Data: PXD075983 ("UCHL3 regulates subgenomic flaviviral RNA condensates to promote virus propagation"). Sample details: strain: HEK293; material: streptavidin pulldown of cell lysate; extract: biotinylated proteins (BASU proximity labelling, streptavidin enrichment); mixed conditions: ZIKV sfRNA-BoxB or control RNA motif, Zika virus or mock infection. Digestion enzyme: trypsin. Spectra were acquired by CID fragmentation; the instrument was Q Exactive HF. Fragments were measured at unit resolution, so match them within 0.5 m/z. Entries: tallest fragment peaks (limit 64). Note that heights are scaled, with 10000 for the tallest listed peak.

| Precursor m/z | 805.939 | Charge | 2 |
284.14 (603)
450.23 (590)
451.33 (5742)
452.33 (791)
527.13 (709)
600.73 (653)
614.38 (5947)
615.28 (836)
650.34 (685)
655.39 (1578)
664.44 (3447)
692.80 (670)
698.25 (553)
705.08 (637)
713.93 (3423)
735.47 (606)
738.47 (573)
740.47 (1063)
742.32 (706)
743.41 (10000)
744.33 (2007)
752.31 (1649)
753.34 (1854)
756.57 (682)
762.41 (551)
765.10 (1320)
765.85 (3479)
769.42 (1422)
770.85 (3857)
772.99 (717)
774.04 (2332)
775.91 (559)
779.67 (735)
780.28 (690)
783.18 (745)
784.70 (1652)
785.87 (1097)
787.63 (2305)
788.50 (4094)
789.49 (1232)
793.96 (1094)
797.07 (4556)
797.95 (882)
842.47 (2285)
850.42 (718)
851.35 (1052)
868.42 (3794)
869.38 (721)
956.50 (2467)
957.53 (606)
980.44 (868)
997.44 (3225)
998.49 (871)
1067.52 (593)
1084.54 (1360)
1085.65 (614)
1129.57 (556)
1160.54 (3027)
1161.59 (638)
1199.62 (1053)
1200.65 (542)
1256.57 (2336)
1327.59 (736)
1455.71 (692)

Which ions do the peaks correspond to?
y1 +K(tmtpro) 451.33 | y2 +Y 614.38 | y3 +E 743.41 | y4 +V 842.47 | y5 +N 956.50 | y6 +Q 1084.54 | y7 +D 1199.62 | y8 +G 1256.57 | y9 +A 1327.59 | y9^2 664.44 | y10^2 +V 713.93 | y11^2 +I 770.85 | b3 +AIV 284.14 | b6 +AGD 527.13 | b7 +Q 655.39 | b8 +N 769.42 | b9 +V 868.42 | b10 +E 997.44 | b11 +Y 1160.54 | y6-17 1067.52 | b8-17 752.31 | b9-18 850.42 | b9-17 851.35 | b10-17 980.44 | p-18^2 797.07 | y1+i 452.33 | y2+i 615.28 | y3+i 744.33 | b9+i 869.38 | y5+i 957.53 | b10+i 998.49 | y6+i 1085.65 | b11+i 1161.59 | y7+i 1200.65

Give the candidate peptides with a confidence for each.
AIVAGDQNVEYK(tmtpro)
Probability correct: 0.99
Could also be: none in contention

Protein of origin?
Four and a half LIM domains protein 1 (FHL1, Q13642), residues 107 to 118.

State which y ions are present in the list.
y1, y2, y3, y4, y5, y6, y7, y8, y9, y10 and y11.

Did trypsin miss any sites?
None present.

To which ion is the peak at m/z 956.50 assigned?
m/z 956.50 is due to y5, that is, the last 5 residues (NVEYK), charge 1+.